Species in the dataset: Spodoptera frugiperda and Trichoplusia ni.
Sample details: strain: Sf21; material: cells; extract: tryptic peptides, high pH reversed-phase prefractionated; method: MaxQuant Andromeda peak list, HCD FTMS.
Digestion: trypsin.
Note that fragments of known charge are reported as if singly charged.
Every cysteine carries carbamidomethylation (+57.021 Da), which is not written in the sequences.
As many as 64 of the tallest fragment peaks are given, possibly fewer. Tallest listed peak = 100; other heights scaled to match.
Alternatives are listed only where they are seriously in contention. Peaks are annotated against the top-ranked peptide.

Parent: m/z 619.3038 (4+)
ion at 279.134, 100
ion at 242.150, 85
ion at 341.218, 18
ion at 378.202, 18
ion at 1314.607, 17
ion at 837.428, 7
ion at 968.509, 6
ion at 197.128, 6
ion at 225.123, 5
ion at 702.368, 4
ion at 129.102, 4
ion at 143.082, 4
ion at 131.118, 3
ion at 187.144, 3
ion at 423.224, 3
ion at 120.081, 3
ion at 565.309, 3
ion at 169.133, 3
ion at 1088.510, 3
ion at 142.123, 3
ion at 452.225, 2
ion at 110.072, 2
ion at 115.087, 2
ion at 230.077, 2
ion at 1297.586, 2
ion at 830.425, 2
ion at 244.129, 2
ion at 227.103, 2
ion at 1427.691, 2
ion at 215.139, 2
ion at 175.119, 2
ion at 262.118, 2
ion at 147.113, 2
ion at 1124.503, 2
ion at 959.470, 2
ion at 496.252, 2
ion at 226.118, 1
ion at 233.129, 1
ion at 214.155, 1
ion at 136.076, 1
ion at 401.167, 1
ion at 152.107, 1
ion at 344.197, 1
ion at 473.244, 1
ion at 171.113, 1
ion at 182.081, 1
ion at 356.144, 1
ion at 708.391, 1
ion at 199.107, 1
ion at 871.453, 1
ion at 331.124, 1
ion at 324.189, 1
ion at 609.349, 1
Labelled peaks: 175.119 y1, 452.225 y3, 565.309 y4, 702.368 y5, 830.425 y6, 959.470 y7, 1088.510 y8, 1314.607 y10, 1427.691 y11, 215.139 b2, 1297.586 y10-NH3, 197.128 b2-H2O, 187.144 a2, 110.072 H immonium, 120.081 F immonium, 136.076 Y immonium
Peptide call: LTDNFNVDKIPEEEQHINYR
Estimated confidence: almost certain, 99%
Could also be: nothing close
Chemical formula: C108H164N30O37 | Calculated monoisotopic mass: 2473.1874 Da | Error: -0.5 ppm | Bonds covered: 10 of 19 | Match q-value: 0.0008 | Protein's organism: Spodoptera frugiperda